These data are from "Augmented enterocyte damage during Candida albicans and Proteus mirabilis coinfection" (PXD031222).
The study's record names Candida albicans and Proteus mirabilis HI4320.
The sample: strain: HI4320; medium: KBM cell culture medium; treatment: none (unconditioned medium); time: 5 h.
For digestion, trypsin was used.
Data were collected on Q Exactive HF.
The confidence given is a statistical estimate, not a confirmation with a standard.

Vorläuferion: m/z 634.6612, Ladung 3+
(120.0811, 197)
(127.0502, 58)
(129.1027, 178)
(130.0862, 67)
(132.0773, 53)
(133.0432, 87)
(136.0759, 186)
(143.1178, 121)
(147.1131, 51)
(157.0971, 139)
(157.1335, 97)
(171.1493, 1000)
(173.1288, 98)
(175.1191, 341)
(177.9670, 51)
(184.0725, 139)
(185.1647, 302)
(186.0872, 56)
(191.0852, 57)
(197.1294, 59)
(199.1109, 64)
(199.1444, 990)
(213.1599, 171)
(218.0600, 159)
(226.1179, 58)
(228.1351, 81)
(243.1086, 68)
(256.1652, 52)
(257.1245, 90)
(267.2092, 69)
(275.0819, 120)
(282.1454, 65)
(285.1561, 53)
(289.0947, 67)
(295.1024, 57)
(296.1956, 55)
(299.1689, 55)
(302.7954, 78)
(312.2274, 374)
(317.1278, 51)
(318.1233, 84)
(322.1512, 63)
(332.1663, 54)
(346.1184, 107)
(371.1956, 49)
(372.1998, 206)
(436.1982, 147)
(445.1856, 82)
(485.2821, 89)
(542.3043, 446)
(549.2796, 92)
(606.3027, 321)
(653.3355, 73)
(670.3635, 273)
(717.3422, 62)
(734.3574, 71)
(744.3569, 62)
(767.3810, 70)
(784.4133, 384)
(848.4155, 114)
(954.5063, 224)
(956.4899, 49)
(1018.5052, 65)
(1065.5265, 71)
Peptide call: VVIVGC[+57.0215]GAQGLNQGLNM[+15.9949]R
Confidence in the match: 0.99
Error: +0.3 ppm | Bonds covered: 10 of 17 | Protein match: Ketol-acid reductoisomerase (NADP(+)) (ilvC, B4F1U6) | Location: 40-57 | Taxon: Proteus mirabilis | Observed mass: 1900.962 Da
Fragment assignments: a2 171.15, b2 199.14, y5-CH4SO 542.30, b3 312.23, y1 175.12, y5 606.30, y6-CH4SO 670.36, y9-CH4SO 954.51, y3-CH4SO 372.20, y3 436.20, internal GC[+57.0215]G 275.08, y7 848.42, internal GC[+57.0215]GA 346.12, y4 549.28, internal GAQ 257.12, y4-CH4SO 485.28, imm. C(cam) 133.04, y6 734.36, internal C[+57.0215]GA 289.09, y9 1018.51, y2 322.15, y6-NH3 717.34, internal QGL 299.17, internal GLN 285.16, internal VGC[+57.0215] 317.13